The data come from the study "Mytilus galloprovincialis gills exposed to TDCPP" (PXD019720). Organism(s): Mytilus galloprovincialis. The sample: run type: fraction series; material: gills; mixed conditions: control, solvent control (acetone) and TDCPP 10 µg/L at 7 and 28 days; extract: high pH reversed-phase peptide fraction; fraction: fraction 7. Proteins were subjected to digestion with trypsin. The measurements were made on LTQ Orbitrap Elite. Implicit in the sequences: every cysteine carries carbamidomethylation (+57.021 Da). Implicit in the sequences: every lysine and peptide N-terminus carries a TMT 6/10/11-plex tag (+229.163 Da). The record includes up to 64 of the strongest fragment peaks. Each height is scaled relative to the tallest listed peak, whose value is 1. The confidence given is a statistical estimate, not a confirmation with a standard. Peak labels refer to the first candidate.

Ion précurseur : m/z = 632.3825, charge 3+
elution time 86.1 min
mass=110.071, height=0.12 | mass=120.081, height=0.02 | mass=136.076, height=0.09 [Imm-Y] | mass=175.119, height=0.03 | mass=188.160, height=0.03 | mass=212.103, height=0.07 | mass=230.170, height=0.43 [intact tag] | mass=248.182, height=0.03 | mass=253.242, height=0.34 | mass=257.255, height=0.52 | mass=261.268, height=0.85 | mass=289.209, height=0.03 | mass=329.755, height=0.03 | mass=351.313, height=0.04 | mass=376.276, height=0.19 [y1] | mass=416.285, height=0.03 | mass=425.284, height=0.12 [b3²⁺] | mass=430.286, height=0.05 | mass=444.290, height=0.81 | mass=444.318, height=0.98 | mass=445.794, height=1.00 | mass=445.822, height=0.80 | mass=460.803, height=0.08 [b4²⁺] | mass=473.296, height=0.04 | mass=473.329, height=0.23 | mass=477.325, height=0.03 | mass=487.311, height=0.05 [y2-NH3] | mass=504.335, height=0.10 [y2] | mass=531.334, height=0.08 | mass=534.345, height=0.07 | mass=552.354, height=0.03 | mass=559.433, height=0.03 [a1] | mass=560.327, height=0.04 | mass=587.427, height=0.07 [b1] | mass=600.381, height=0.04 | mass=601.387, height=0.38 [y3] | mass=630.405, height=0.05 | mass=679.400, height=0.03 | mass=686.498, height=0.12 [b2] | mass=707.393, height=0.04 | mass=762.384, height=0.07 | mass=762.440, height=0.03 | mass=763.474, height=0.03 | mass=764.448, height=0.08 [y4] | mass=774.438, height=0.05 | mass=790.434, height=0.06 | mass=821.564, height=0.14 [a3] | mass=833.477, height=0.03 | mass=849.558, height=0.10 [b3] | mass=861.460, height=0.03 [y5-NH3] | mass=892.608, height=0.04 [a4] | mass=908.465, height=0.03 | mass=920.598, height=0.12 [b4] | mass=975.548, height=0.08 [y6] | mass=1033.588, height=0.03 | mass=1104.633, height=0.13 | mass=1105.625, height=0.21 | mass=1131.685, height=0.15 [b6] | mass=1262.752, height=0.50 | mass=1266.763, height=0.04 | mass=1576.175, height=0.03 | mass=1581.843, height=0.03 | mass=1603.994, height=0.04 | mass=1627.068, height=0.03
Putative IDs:
1) KVYAPNYPQK 0.99
Modified residues: only the fixed ones
Chemical formula: C81[13C]12H146N17[15N]3O21
Theoretical neutral mass: 1894.1285 Da
Precursor neutral mass: 1894.126 Da
Order not fixed by the main ion series: P5-N6